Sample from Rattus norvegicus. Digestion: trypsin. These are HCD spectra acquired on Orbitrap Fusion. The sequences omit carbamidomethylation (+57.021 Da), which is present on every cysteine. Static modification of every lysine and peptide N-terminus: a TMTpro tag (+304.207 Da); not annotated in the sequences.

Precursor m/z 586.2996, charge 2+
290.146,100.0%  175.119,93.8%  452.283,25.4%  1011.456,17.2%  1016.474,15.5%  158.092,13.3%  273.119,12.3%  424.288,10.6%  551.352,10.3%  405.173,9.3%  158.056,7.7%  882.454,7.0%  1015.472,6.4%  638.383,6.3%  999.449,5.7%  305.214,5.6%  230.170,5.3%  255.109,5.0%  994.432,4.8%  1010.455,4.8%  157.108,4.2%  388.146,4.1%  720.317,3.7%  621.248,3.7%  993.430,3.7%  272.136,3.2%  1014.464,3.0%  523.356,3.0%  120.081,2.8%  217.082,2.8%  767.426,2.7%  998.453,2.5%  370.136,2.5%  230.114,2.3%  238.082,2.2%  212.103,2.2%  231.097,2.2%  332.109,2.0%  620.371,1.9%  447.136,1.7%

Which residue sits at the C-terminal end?
R = arginine.

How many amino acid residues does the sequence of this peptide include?
The peptide has 7 residues.

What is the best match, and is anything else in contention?
FVSEDDR
ID confidence: 0.99

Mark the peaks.
- 175.12: y1+
- 290.15: y2+
- 405.17: y3+
- 621.25: y5+
- 720.32: y6+
- 452.28: b1+
- 551.35: b2+
- 638.38: b3+
- 767.43: b4+
- 882.45: b5+
- 157.11: y1-H2O+
- 158.09: y1-NH3+
- 272.14: y2-H2O+
- 273.12: y2-NH3+
- 388.15: y3-NH3+
- 620.37: b3-H2O+
- 424.29: a1+
- 523.36: a2+
- 217.08: int SE
- 332.11: int SED
- 447.14: int SEDD
- 120.08: immonium F
- 305.21: cleaved tag

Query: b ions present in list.
b1, b2, b3, b4 and b5.

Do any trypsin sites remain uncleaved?
Missed cleavages: none.